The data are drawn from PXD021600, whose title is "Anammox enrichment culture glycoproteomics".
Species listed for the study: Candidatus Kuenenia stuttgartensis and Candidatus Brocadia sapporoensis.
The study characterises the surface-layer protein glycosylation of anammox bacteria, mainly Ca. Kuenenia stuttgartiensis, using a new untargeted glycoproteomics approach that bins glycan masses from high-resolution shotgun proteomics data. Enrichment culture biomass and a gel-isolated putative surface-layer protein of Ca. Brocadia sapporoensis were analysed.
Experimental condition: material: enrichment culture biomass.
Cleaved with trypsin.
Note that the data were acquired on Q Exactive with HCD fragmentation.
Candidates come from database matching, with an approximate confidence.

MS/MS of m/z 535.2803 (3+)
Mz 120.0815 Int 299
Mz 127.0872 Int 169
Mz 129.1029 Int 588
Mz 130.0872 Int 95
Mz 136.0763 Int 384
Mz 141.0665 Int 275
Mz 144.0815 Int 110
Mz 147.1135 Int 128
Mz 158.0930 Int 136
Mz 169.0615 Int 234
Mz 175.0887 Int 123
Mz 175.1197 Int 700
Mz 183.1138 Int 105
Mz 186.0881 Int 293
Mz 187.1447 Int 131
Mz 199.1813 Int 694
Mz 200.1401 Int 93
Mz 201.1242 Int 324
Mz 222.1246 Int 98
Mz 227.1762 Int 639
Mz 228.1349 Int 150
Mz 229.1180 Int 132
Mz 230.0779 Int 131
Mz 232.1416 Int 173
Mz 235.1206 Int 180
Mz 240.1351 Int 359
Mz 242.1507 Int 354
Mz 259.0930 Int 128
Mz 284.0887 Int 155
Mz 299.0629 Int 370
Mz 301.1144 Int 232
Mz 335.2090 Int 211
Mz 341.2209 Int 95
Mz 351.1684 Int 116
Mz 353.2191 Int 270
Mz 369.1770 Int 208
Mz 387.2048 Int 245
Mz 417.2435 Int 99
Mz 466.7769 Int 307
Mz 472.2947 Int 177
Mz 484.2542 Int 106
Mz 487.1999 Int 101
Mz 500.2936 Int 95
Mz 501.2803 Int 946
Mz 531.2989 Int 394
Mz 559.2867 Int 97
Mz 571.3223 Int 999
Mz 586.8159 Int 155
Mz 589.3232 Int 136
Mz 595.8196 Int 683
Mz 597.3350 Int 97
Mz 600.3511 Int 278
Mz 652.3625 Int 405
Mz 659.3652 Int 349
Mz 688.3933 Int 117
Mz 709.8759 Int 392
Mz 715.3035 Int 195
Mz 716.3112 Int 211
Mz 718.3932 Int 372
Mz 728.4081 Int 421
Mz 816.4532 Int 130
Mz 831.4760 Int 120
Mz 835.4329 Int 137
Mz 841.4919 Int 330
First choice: ANDLEEVQVQFRR
Reliability: very high
Modifications: none
Chemical formula: C68H110N22O23
Calculated mass: 1602.8114 Da
Precursor mass error: +4.8 ppm
Intensity explained: 29%
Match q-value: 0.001
Organism: Kuenenia stuttgartiensis
Marked peaks:
Mz 120.0815 Int 299 "imm F"
Mz 127.0872 Int 169 "none"
Mz 129.1029 Int 588 "none"
Mz 130.0872 Int 95 "none"
Mz 136.0763 Int 384 "none"
Mz 141.0665 Int 275 "none"
Mz 144.0815 Int 110 "none"
Mz 147.1135 Int 128 "none"
Mz 158.0930 Int 136 "a2"
Mz 169.0615 Int 234 "b2-17"
Mz 175.0887 Int 123 "none"
Mz 175.1197 Int 700 "y1"
Mz 183.1138 Int 105 "none"
Mz 186.0881 Int 293 "b2"
Mz 187.1447 Int 131 "none"
Mz 199.1813 Int 694 "none"
Mz 200.1401 Int 93 "none"
Mz 201.1242 Int 324 "none"
Mz 222.1246 Int 98 "none"
Mz 227.1762 Int 639 "none"
Mz 228.1349 Int 150 "none"
Mz 229.1180 Int 132 "none"
Mz 230.0779 Int 131 "none"
Mz 232.1416 Int 173 "none"
Mz 235.1206 Int 180 "none"
Mz 240.1351 Int 359 "none"
Mz 242.1507 Int 354 "none"
Mz 259.0930 Int 128 "none"
Mz 284.0887 Int 155 "b3-17"
Mz 299.0629 Int 370 "none"
Mz 301.1144 Int 232 "b3"
Mz 335.2090 Int 211 "none"
Mz 341.2209 Int 95 "none"
Mz 351.1684 Int 116 "none"
Mz 353.2191 Int 270 "none"
Mz 369.1770 Int 208 "none"
Mz 387.2048 Int 245 "none"
Mz 417.2435 Int 99 "y6^2+"
Mz 466.7769 Int 307 "y7^2+"
Mz 472.2947 Int 177 "none"
Mz 484.2542 Int 106 "none"
Mz 487.1999 Int 101 "none"
Mz 500.2936 Int 95 "none"
Mz 501.2803 Int 946 "none"
Mz 531.2989 Int 394 "y8^2+"
Mz 559.2867 Int 97 "none"
Mz 571.3223 Int 999 "none"
Mz 586.8159 Int 155 "y9-18^2+"
Mz 589.3232 Int 136 "y4-17"
Mz 595.8196 Int 683 "y9^2+"
Mz 597.3350 Int 97 "none"
Mz 600.3511 Int 278 "none"
Mz 652.3625 Int 405 "y10^2+"
Mz 659.3652 Int 349 "none"
Mz 688.3933 Int 117 "y5-17"
Mz 709.8759 Int 392 "y11^2+"
Mz 715.3035 Int 195 "none"
Mz 716.3112 Int 211 "none"
Mz 718.3932 Int 372 "none"
Mz 728.4081 Int 421 "none"
Mz 816.4532 Int 130 "y6-17"
Mz 831.4760 Int 120 "none"
Mz 835.4329 Int 137 "none"
Mz 841.4919 Int 330 "none"